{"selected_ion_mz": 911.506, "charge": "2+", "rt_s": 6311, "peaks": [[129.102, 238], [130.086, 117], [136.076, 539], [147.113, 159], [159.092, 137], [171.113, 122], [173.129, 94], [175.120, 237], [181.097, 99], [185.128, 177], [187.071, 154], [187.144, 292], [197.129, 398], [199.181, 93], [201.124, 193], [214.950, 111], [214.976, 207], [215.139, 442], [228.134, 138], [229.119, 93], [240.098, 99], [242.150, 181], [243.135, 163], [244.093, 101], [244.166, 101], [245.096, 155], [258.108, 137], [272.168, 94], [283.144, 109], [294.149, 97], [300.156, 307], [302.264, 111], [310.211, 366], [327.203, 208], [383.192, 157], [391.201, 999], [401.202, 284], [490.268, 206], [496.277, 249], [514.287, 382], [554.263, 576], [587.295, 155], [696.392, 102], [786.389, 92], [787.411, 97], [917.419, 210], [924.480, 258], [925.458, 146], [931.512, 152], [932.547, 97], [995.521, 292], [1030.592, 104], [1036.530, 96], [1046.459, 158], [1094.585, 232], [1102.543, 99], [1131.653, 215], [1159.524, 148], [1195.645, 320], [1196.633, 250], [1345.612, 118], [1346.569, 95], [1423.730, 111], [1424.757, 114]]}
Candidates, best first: {"ITLADITVASALVYPM(+15.99)K": "99%"}
Mods: oxidation on M16 | Backbone bonds with an ion: 11 of 16 | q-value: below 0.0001 | Species: Ectocarpus siliculosus | Observed mass: 1820.997 Da
Matched peaks:
  147.11 y1
  294.15 y2
  391.20 y3
  554.26 y4
  924.48 y8
  995.52 y9
  1094.59 y10
  1195.65 y11
  1423.73 y13
  215.14 b2
  514.29 b5
  129.10 y1-H2O
  130.09 y1-NH3
  327.20 y3-CH4SO
  490.27 y4-CH4SO
  1030.59 y10-CH4SO
  197.13 b2-H2O
  310.21 b3-H2O
  496.28 b5-H2O
  187.14 a2
  171.11 int VA
  173.13 int TV-CO
  185.13 int LA
  187.07 int AD
  201.12 int TV
  229.12 int DI
  245.10 int PM(+15.99)
  300.16 int LAD
  401.20 int TLAD
  136.08 Y immonium

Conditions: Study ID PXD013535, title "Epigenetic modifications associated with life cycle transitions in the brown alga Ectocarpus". Derived from Ectocarpus siliculosus. Sample conditions: strain: Ec32; material: histones from isolated nuclei; extract: acid-extracted histones, SDS-PAGE gel band, protease digest. enzyme=trypsin. Run on Q Exactive HF-X, fragmented with HCD.